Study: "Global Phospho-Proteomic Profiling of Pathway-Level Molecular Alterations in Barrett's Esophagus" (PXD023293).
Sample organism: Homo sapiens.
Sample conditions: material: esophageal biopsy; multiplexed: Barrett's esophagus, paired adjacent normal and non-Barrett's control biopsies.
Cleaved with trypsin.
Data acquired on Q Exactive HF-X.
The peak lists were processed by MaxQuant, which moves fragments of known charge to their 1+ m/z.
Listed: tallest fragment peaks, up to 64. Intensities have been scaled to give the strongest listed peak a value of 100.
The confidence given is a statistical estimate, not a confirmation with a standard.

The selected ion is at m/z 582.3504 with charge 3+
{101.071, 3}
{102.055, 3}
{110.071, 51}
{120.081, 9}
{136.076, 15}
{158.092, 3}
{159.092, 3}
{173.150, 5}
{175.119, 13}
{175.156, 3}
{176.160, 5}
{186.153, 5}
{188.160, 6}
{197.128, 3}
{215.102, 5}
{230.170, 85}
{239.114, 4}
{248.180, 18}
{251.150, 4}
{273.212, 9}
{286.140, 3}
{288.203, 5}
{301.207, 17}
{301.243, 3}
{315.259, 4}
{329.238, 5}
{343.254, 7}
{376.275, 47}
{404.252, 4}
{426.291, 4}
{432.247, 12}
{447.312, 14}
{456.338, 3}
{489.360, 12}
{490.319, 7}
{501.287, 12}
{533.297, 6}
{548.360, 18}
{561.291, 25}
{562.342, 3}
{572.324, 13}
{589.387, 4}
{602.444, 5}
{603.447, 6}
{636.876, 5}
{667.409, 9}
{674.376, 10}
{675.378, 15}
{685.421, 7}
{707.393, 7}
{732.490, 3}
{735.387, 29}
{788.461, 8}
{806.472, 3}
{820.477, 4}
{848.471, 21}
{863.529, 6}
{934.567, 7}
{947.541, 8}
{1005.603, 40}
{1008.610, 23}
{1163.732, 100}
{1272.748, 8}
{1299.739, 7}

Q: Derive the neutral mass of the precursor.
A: 1744.029 Da, found by subtracting 1.00728 from the m/z and multiplying the difference by 3.

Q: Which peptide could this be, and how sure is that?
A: [TMT6plex]-VGDAYLVLHTAK[TMT6plex] [high, 99%]

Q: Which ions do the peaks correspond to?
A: tag ion = 230.170; imm(H) = 110.071; y1 = 376.275; b5 = 735.387; b6 = 848.471; y3 = 548.360; imm(Y) = 136.076; y2 = 447.312; b4 = 572.324; b3 = 501.287; y4-H2O = 667.409; b7 = 947.541; y4 = 685.421; a5 = 707.393; b1 = 329.238; a6 = 820.477; a1 = 301.243

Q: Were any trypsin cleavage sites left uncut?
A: No.